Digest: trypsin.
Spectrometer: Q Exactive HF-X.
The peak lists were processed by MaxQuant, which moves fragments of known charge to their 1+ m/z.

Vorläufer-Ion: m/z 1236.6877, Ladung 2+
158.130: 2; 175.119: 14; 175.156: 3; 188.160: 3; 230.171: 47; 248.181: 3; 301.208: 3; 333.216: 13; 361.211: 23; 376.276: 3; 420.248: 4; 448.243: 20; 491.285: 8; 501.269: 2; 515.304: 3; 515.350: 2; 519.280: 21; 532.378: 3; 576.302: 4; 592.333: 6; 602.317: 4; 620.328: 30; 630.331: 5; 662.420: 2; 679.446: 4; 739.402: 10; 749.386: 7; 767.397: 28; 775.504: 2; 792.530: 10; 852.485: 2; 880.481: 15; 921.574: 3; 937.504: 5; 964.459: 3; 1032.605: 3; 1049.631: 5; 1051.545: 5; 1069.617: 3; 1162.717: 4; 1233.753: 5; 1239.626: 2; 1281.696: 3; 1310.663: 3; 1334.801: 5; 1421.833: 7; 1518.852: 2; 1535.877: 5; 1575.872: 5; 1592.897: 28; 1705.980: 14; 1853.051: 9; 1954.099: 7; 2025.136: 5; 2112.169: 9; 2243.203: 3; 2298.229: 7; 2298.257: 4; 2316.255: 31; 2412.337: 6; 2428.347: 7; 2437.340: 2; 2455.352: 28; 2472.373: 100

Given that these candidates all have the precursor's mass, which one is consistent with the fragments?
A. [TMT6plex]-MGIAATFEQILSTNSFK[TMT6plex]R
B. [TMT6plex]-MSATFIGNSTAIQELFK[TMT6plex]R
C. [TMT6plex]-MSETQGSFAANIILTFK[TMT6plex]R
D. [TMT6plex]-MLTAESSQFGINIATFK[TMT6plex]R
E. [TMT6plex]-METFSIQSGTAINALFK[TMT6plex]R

Choose B, [TMT6plex]-MSATFIGNSTAIQELFK[TMT6plex]R. Matched b and y fragment ions: 6 for A, 28 for B, 8 for C, 6 for D and 7 for E.

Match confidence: firm, 99%
Labelled peaks:
175.119: y1
230.171: whole tag
333.216: a1
361.211: b1
420.248: a2
448.243: b2
491.285: a3
501.269: b3-18
515.350: y2-17
519.280: b3
532.378: y2
592.333: a4
602.317: b4-18
620.328: b4
662.420: y3-17
679.446: y3
739.402: a5
749.386: b5-18
767.397: b5
775.504: y4-17
792.530: y4
852.485: a6
880.481: b6
921.574: y5
937.504: b7
1032.605: y6-17
1049.631: y6
1051.545: b8
1162.717: y7
1233.753: y8
1239.626: b10
1310.663: b11
1334.801: y9
1421.833: y10
1518.852: y11-17
1535.877: y11
1575.872: y12-17
1592.897: y12
1705.980: y13
1853.051: y14
1954.099: y15
2025.136: y16
2112.169: y17
2298.257: b17
2472.373: prec